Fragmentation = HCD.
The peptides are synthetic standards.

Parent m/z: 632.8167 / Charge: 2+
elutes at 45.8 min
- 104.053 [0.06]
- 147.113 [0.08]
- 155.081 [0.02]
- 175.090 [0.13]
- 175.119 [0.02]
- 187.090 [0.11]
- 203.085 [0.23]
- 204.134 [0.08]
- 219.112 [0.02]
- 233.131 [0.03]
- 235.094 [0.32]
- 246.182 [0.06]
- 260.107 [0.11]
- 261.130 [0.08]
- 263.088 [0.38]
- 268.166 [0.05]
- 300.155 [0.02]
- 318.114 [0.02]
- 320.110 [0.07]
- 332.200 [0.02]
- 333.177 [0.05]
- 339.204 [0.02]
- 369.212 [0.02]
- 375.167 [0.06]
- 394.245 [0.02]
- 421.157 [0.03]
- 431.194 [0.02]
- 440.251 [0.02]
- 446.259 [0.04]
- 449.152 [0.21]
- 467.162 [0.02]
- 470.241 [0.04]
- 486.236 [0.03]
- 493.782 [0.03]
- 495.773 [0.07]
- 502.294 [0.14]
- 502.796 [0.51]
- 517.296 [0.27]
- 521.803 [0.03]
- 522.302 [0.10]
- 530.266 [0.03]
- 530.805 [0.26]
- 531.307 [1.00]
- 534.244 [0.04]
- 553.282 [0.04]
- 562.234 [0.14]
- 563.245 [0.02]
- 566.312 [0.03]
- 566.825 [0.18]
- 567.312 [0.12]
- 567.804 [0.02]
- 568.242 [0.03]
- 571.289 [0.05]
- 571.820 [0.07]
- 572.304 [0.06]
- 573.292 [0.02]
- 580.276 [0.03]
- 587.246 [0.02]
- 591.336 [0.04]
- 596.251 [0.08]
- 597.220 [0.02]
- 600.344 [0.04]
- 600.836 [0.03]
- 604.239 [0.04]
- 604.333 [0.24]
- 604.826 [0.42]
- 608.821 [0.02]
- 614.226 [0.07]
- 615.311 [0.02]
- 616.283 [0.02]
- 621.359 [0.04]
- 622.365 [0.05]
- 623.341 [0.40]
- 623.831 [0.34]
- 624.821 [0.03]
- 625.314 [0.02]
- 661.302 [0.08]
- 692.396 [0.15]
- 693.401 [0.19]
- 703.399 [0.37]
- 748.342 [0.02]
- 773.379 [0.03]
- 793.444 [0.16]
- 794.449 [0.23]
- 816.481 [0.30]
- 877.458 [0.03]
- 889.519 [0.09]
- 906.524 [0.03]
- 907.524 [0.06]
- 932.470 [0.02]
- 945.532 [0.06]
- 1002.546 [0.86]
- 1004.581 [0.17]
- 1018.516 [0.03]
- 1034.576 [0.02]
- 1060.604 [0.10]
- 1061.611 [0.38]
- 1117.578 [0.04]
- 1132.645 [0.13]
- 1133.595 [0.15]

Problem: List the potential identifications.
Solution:
* MMGEIVSALEGK, confident

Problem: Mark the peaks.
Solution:
147.113: y1
204.134: y2
333.177: y3
446.259: y4
517.296: y5
604.333: y6
703.399: y7
816.481: y8
945.532: y9
1002.546: y10
1133.595: y11
263.088: b2
320.110: b3
449.152: b4
562.234: b5
661.302: b6
748.342: b7
932.470: b9
235.094: a2
421.157: a4
534.244: a5
300.155: internal GEI
318.114: internal MGE
431.194: internal MGEI
104.053: imm. M
Further peaks fit a co-eluting peptide: MAGPLTADFIVK, 2+, precursor 631.84. Ions: b2 203.085, y2 246.182, b3 260.107, b5 470.241, b6 571.289, y5 621.359, y6 692.396, y7 793.444, y8 906.524, y10 1060.604